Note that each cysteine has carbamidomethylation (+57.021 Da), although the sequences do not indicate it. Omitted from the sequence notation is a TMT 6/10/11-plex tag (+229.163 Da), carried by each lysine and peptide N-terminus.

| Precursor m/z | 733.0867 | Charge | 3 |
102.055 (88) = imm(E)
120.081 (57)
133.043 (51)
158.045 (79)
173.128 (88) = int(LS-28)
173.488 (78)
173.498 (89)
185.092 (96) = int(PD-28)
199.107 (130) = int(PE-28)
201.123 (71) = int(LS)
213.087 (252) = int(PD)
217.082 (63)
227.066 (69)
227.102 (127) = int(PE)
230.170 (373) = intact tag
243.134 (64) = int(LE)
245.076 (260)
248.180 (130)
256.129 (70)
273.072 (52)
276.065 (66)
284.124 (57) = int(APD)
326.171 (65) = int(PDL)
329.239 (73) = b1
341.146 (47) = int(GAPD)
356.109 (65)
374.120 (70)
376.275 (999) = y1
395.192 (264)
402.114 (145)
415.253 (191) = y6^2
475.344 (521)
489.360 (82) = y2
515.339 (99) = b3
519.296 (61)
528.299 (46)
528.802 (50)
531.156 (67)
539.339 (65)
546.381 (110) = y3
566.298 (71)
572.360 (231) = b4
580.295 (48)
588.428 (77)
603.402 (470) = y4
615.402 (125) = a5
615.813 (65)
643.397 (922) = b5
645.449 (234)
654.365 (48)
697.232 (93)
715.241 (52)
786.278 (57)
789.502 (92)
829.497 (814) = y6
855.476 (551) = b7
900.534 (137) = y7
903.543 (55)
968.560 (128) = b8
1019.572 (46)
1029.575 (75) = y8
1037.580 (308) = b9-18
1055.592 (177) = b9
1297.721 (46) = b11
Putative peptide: VSVGAPDLSLEAPEGGIK, 0.99
Modified residues: only the fixed ones
Chemical formula: C92[13C]8H167N21[15N]2O31
Matched intensity: 68%
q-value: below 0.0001

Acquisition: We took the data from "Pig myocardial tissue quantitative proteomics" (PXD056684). Derived from Sus scrofa domesticus. Sample conditions: strain: Large White; material: myocardial tissue. Proteins were cut into peptides with trypsin. Setup: Orbitrap Fusion, HCD.